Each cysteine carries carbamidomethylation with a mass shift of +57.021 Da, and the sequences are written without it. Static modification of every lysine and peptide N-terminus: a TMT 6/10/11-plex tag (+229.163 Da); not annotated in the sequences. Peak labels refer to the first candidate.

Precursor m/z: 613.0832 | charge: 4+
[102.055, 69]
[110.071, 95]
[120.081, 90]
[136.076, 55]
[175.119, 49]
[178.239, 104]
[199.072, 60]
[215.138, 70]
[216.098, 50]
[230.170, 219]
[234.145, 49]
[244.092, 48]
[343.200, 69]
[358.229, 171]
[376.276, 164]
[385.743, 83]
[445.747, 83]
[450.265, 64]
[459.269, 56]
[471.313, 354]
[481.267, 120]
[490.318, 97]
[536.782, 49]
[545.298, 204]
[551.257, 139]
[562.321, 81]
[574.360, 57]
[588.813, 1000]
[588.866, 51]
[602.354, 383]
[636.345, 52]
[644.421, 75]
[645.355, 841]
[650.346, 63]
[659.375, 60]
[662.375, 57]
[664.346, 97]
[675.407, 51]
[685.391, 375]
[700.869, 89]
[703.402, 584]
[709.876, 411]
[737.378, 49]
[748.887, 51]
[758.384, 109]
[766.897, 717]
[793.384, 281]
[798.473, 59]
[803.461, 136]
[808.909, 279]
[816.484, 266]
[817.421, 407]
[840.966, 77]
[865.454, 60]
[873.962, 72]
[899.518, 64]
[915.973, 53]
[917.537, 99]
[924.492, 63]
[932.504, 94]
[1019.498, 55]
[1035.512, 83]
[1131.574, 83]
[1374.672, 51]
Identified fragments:
- 588.813: y8++
- 645.355: y9++
- 766.897: y11++
- 703.402: b4
- 709.876: y10++
- 817.421: y12++
- 602.354: b3
- 685.391: b4-H2O
- 471.313: b2
- 808.909: y12-NH3++
- 816.484: b5
- 230.170: tag ion
- 545.298: y7++
- 358.229: b1
- 376.276: y1
- 481.267: y6++
- 758.384: y11-NH3++
- 917.537: b6
- 490.318: y2
- 700.869: y10-H2O++
- 445.747: y5++
- 873.962: y13++
- 215.138: TL internal
- 102.055: immonium E
- 899.518: b6-H2O
- 924.492: y14++
- 865.454: y13-NH3++
- 798.473: b5-H2O
- 574.360: a3
- 636.345: y9-H2O++
- 675.407: a4
- 216.098: TN internal
- 536.782: y7-NH3++
- 244.092: NE internal
Putative IDs:
* QLMTLTNELSQARDENK (99%)
PTMs: only the fixed ones
Formula: C97[13C]8H179N27[15N]2O35S
Precursor mass error: -0.5 ppm
Explained intensity: 76%
Bonds covered: 14 of 16
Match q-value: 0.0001
Source protein: FERM domain-containing protein (EZR, A0ABI7YBG6)
Location: 530-546
Taxon: Felis catus
Measured neutral mass: 2448.304 Da

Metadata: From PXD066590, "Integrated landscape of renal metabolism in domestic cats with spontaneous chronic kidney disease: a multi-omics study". Species: Felis catus. The proteins underwent trypsin digestion. Instrument used: Orbitrap Fusion Lumos.